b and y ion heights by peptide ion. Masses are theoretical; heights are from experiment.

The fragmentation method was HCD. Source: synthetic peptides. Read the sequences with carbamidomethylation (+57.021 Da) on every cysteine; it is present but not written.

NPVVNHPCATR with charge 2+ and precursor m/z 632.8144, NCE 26
-----
175.119 9 "y1"
212.103 28 "b2"
276.167 3 "y2"
311.171 70 "b3"
347.204 3 "y3"
410.240 39 "b4"
428.198 5 "y7^2+"
477.732 15 "y8^2+"
524.283 17 "b5"
527.267 44 "y9^2+"
575.793 68 "y10^2+"
604.287 95 "y5"
661.342 38 "b6"
741.346 46 "y6"
855.389 100 "y7"
954.457 97 "y8"
1053.526 18 "y9"
-----

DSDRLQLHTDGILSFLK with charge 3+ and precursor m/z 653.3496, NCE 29
-----
147.113 93 "y1"
260.197 41 "y2"
358.172 13 "b6^2+"
407.265 8 "y3"
483.244 65 "b8^2+"
494.297 17 "y4"
533.767 42 "b9^2+"
565.814 32 "y10^2+"
591.281 39 "b10^2+"
607.381 20 "y5"
619.792 52 "b11^2+"
622.356 10 "y11^2+"
676.334 77 "b12^2+"
715.337 35 "b6"
732.876 61 "b13^2+"
776.392 80 "b14^2+"
828.421 100 "b7"
849.926 30 "b15^2+"
878.491 7 "y15^2+"
892.514 49 "y8"
906.468 24 "b16^2+"
965.480 15 "b8"
993.562 87 "y9"
1130.620 11 "y10"
-----

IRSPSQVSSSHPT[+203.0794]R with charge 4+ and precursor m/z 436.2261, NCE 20
-----
227.642 1 "b4^2+"
270.192 3 "b2"
271.158 15 "b5^2+"
325.489 1 "y7^3+"
335.188 17 "b6^2+"
357.182 1 "y4^2+"
357.224 4 "b3"
358.512 9 "y8^3+"
384.722 12 "b7^2+"
400.698 3 "y5^2+"
401.198 6 "y9^3+"
430.209 3 "y10^3+"
444.215 13 "y6^2+"
487.731 100 "y7^2+"
491.571 3 "y12^3+"
537.265 75 "y8^2+"
541.309 17 "b5"
543.604 3 "y13^3+"
576.299 6 "y3"
601.294 12 "y9^2+"
644.810 3 "y10^2+"
669.368 42 "b6"
768.436 2 "b7"
-----

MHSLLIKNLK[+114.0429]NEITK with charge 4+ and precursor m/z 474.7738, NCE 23
-----
147.113 4 "y1"
248.160 5 "y2"
269.107 11 "b2"
291.657 3 "b5^2+"
302.669 1 "y5^2+"
348.199 2 "b6^2+"
356.139 4 "b3"
361.245 5 "y3"
401.235 8 "y9^3+"
438.930 20 "y10^3+"
469.223 26 "b4"
469.603 3 "b11^3+"
476.624 12 "y11^3+"
480.280 25 "y7^2+"
490.287 3 "y4"
512.617 4 "b12^3+"
543.330 8 "y13^3+"
582.307 52 "b5"
583.994 2 "b14^3+"
589.016 34 "y14^3+"
601.349 100 "y9^2+"
604.330 12 "y5"
646.879 2 "b10^2+"
657.891 66 "y10^2+"
695.391 10 "b6"
714.433 14 "y11^2+"
768.422 2 "b12^2+"
-----

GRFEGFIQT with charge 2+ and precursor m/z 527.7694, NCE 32
-----
120.066 15 "y1"
214.130 2 "b2"
248.124 9 "y2"
361.198 1 "b3"
490.241 7 "b4"
547.262 9 "b5"
694.341 100 "y6"
807.415 54 "b7"
935.473 13 "b8"
-----

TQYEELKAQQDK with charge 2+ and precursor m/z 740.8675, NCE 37
-----
147.113 12 "y1"
230.114 100 "b2"
262.140 16 "y2"
390.198 10 "y3"
393.177 14 "b3"
482.243 2 "b8^2+"
518.257 13 "y4"
522.219 5 "b4"
544.783 2 "y9^2+"
589.294 51 "y5"
626.314 6 "y10^2+"
651.262 3 "b5"
717.389 33 "y6"
764.346 2 "b6"
830.473 21 "y7"
959.516 17 "y8"
963.478 2 "b8"
1088.558 18 "y9"
1251.622 24 "y10"
-----

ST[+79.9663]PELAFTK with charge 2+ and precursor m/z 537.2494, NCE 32
-----
147.113 27 "y1"
248.160 26 "y2"
269.053 25 "b2"
395.229 21 "y3"
403.226 82 "y7^2+"
466.266 28 "y4"
579.350 38 "y5"
708.393 48 "y6"
805.445 100 "y7"
-----

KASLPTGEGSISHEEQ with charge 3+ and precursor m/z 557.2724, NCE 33
-----
147.076 50 "y1"
200.139 9 "b2"
249.158 3 "b5^2+"
287.171 5 "b3"
299.682 3 "b6^2+"
328.192 3 "b7^2+"
371.672 3 "y6^2+"
392.714 5 "b8^2+"
400.255 100 "b4"
405.162 2 "y3"
421.224 5 "b9^2+"
443.699 2 "y8^2+"
464.740 5 "b10^2+"
497.308 8 "b5"
542.221 12 "y4"
598.356 31 "b6"
629.253 39 "y5"
633.328 7 "b13^2+"
635.781 4 "y12^2+"
655.377 47 "b7"
697.849 23 "b14^2+"
742.337 13 "y6"
762.370 43 "b15^2+"
784.420 19 "b8"
829.369 10 "y7"
841.441 14 "b9"
886.390 19 "y8"
928.473 14 "b10"
1041.557 3 "b11"
1072.454 4 "y10"
1128.589 3 "b12"
-----

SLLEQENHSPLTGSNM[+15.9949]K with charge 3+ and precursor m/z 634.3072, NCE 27
-----
147.113 2 "y1"
201.123 57 "b2"
294.148 2 "y2"
314.207 13 "b3"
327.150 3 "y6^2+"
408.191 1 "y3"
432.218 6 "y8^2+"
443.250 5 "b4"
495.223 2 "y4"
519.746 3 "b9^2+"
544.264 2 "y10^2+"
552.245 17 "y5"
568.273 6 "b10^2+"
571.309 2 "b5"
601.285 6 "y11^2+"
624.815 3 "b11^2+"
653.292 22 "y6"
665.806 9 "y12^2+"
729.836 21 "y13^2+"
766.376 4 "y7"
794.357 59 "y14^2+"
850.899 100 "y15^2+"
863.429 16 "y8"
907.441 2 "y16^2+"
950.461 6 "y9"
951.453 3 "b8"
1038.485 3 "b9"
1087.520 2 "y10"
1201.563 2 "y11"
1248.622 1 "b11"
-----